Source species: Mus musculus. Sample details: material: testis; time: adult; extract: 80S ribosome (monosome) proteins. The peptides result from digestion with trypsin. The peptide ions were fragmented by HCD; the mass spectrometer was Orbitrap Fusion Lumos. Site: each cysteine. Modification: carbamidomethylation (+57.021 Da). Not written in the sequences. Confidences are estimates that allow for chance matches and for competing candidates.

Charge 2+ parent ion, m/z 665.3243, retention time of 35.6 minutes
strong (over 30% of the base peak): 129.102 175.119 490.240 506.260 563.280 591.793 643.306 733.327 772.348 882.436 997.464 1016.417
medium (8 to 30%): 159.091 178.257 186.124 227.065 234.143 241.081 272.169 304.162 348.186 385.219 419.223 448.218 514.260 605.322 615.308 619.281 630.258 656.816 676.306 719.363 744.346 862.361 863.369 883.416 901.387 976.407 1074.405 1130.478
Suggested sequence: FGKDYNVSANSK
P(correct): 0.99
Runners-up: none
Modifications: none | Chemical formula: C58H88N16O20 | Explained intensity: 36% | Backbone bonds with an ion: 10 of 11 | Protein match: L-lactate dehydrogenase C chain (Ldhc, P00342) | Protein positions: 79-90 | Termini: one end was not made by the enzyme | Residues whose order the peaks leave open: S11-K12
Labelled peaks: 234.143 (y2), 348.186 (y3), 419.223 (y4), 506.260 (y5), 605.322 (y6), 719.363 (y7), 882.436 (y8), 997.464 (y9), 563.280 (y10²⁺), 591.793 (y11²⁺), 448.218 (b4), 129.102 (y1-H2O), 656.816 (precursor-NH3²⁺)